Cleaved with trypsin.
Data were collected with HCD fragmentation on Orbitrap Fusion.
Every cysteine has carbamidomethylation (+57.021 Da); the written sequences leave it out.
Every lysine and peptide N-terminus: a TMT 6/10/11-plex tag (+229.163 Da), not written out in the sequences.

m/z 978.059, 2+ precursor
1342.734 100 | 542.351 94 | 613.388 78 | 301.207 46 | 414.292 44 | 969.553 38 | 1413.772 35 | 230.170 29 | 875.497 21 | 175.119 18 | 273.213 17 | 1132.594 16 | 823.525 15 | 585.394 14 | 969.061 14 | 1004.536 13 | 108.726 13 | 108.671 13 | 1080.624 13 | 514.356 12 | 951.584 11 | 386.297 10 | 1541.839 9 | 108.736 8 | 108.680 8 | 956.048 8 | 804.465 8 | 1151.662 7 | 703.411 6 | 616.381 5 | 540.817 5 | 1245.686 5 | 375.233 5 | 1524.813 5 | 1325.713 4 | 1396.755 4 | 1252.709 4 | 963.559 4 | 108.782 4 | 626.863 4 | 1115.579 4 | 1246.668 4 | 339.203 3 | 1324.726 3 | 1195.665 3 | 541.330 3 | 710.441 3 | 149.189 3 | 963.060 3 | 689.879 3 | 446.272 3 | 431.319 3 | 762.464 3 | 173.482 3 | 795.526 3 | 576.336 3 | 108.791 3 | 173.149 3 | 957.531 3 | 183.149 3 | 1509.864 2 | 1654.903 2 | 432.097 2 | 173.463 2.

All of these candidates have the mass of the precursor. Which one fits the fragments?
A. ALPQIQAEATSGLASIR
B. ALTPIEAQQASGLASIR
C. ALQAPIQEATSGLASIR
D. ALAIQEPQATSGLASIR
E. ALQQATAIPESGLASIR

C, peptide ALQAPIQEATSGLASIR.

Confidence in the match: 99%
Marked peaks:
ion	m/z
y13	1342.73
b3	542.35
b4	613.39
b1	301.21
b2	414.29
parent-NH3²⁺	969.55
y14	1413.77
intact tag	230.17
y9	875.50
y1	175.12
a1	273.21
y11	1132.59
b6	823.53
a4	585.39
parent-H2O²⁺	969.06
y10	1004.54
b8	1080.62
a3	514.36
b7	951.58
a2	386.30
y15	1541.84
y8	804.47
b9	1151.66
y7	703.41
y6	616.38
y12	1245.69
y3	375.23
y15-NH3	1524.81
y13-NH3	1325.71
b12	1396.76
b10	1252.71
y11-NH3	1115.58
int PIQ	339.20
y13-H2O	1324.73
b5	710.44
y4	446.27
a6	795.53
y16	1654.90